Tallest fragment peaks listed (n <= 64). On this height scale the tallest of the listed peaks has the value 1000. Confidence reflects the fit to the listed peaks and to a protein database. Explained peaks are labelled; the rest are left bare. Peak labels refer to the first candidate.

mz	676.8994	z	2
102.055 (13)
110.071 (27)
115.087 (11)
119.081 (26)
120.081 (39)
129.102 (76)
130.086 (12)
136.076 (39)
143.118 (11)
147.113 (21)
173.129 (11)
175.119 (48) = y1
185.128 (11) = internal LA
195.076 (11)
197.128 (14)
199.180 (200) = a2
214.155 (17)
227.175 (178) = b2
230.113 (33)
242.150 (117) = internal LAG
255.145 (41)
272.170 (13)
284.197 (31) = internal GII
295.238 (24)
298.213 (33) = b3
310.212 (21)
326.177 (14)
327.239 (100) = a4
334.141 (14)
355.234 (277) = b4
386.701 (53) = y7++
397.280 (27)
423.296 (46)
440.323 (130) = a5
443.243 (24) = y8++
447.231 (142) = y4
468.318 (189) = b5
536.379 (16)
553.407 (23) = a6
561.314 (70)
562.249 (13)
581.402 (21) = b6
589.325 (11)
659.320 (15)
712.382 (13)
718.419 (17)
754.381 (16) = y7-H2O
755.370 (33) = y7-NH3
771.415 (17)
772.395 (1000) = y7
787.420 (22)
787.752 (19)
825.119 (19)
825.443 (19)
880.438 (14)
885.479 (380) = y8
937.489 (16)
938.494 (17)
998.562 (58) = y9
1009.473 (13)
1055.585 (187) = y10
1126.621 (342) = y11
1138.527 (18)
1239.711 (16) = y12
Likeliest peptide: ILAGIIPIDSGQR
Est. probability: 99%
Elemental formula: C60H105N17O18
Explained intensity: 80%
Protein: ABC transporter related (Amuc_0996, B2UQT9)
Location: 361-373
Order not fixed by the main ion series: P7-D9, S10-Q12

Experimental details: Sample from Akkermansia muciniphila ATCC BAA-835. The sample: strain: MucT (ATCC BAA-835); material: cells; medium: basal medium; treatment: vehicle control; time: 21 h. The peptides come from proteins digested with trypsin. Fragmentation was carried out by HCD, with Orbitrap Exploris 480 as the instrument.